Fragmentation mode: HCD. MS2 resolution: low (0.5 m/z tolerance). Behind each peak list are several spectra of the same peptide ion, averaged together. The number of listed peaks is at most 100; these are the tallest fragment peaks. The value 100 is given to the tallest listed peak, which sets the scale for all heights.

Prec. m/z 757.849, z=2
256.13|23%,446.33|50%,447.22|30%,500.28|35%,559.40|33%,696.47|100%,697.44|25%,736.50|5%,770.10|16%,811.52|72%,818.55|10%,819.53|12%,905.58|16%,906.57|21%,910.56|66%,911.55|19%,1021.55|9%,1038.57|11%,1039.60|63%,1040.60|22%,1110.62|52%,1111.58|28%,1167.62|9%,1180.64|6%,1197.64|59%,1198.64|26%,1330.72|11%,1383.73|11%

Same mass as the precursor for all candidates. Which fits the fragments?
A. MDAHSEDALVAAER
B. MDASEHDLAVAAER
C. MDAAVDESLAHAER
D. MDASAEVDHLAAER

The peptide is MDASAEVDHLAAER (D).

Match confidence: 99%
Peak identities: y4+ 446.33 | y5+ 559.40 | y6+ 696.47 | y7+ 811.52 | y8+ 910.56 | y9+ 1039.60 | y10+ 1110.62 | y11+ 1197.64 | y13+ 1383.73 | b8+ 819.53 | y9-H2O+ 1021.55 | y11-NH3+ 1180.64 | y6+ isotope 697.44 | y8+ isotope 911.55 | y9+ isotope 1040.60 | y10+ isotope 1111.58 | y11+ isotope 1198.64